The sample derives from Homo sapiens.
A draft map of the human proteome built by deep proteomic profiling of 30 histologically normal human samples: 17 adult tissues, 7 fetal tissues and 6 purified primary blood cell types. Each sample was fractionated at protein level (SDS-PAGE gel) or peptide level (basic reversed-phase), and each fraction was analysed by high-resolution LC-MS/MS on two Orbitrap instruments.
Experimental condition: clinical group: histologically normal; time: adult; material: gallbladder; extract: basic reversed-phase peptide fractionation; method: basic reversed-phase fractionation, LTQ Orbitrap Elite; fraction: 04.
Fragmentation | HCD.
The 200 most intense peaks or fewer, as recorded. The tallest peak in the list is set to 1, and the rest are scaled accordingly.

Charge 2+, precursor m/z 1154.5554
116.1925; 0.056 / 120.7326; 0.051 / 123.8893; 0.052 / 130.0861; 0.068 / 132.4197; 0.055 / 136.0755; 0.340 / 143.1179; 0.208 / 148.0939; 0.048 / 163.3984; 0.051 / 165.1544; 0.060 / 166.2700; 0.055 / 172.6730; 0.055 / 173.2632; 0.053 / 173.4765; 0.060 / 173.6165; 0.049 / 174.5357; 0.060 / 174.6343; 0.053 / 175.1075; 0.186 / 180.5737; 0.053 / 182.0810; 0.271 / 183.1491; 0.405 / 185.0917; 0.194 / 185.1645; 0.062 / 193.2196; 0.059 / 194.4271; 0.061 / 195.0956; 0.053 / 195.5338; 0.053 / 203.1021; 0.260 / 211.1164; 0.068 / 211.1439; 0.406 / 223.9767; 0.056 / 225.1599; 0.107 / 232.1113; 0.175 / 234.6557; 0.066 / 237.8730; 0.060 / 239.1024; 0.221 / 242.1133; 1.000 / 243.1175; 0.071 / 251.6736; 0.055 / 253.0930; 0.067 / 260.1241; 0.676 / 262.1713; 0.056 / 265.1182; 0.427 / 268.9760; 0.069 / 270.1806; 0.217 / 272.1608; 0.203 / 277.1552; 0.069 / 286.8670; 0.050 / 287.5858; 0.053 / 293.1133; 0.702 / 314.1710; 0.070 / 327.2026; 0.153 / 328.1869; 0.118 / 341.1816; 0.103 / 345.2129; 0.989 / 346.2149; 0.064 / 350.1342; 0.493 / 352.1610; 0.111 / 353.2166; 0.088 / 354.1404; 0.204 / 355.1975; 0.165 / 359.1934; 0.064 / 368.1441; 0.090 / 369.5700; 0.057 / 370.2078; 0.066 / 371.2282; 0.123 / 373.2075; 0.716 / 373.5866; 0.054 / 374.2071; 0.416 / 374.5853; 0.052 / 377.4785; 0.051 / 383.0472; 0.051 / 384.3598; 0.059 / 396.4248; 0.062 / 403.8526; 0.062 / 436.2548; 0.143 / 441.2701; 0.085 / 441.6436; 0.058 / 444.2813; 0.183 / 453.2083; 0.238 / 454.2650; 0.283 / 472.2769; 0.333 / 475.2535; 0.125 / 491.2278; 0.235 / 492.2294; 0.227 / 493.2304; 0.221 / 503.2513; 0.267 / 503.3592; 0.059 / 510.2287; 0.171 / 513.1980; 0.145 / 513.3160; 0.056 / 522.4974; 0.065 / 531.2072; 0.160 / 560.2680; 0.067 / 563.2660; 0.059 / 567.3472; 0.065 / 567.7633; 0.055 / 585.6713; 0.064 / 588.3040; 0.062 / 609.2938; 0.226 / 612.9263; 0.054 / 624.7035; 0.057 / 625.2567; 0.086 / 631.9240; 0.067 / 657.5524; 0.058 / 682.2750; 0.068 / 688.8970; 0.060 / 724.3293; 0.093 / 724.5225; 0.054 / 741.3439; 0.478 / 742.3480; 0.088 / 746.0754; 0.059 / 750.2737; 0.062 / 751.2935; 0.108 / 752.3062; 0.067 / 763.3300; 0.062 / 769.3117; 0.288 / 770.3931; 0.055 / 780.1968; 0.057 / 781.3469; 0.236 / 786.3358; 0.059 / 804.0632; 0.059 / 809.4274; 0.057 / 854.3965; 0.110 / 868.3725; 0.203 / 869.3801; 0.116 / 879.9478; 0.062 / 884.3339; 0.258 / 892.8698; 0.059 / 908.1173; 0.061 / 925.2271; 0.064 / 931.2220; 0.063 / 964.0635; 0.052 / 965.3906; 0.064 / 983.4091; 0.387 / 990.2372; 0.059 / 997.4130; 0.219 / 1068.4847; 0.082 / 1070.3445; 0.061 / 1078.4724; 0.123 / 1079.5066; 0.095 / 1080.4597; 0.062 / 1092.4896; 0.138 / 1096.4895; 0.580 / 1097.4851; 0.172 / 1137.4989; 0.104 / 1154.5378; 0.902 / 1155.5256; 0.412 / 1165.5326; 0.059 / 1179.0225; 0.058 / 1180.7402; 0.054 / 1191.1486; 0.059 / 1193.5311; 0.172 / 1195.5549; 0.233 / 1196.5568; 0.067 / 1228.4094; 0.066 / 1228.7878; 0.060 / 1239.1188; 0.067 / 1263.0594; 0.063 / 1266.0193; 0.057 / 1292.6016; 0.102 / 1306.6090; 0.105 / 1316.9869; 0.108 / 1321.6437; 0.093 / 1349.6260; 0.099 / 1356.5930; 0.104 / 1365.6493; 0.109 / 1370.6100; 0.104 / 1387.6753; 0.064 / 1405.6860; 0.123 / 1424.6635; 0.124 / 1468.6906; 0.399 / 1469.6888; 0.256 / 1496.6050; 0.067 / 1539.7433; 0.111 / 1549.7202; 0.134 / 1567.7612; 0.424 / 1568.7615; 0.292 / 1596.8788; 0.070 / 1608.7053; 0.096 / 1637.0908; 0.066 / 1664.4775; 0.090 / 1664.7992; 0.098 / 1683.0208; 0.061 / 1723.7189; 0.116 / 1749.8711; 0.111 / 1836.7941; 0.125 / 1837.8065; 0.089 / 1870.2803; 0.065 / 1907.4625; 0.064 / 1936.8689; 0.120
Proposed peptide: TTGIVLDSGDGVTHN[Deamidated]VPIYEGY [0.99]
Calculated monoisotopic mass: 2307.0907 Da; Cleavages seen: 17 of 21
What each peak is: imm. Y at 136.0755; a2 at 175.1075; y1 at 182.0810; b2-H2O at 185.0917; b2 at 203.1021; y2 at 239.1024; b3-H2O at 242.1133; b3-H2O+i at 243.1175; b3 at 260.1241; internal GIV at 270.1806; internal TGI at 272.1608; internal VLD at 328.1869; a4 at 345.2129; a4+i at 346.2149; y3-H2O at 350.1342; internal HN[Deamidated]V at 352.1610; internal THN[Deamidated] at 354.1404; b4-H2O at 355.1975; y3 at 368.1441; internal TGIV at 371.2282; b4 at 373.2075; internal PIY at 374.2071; internal IVLD at 441.2701; a5 at 444.2813; internal VTHN[Deamidated] at 453.2083; b5-H2O at 454.2650; b5 at 472.2769; internal PIYE at 503.2513; y4-H2O at 513.1980; y4 at 531.2072; internal PIYEG at 560.2680; b6-H2O at 567.3472; y13-NH3^2 at 724.3293; y6 at 741.3439; y6+i at 742.3480; y9 at 1092.4896; y10 at 1193.5311; y11 at 1292.6016; y12 at 1349.6260; b15 at 1468.6906; b15+i at 1469.6888; b16-H2O at 1549.7202; b16 at 1567.7612; b16+i at 1568.7615; y15 at 1608.7053; b17 at 1664.7992; y16 at 1723.7189; y17 at 1836.7941; y17+i at 1837.8065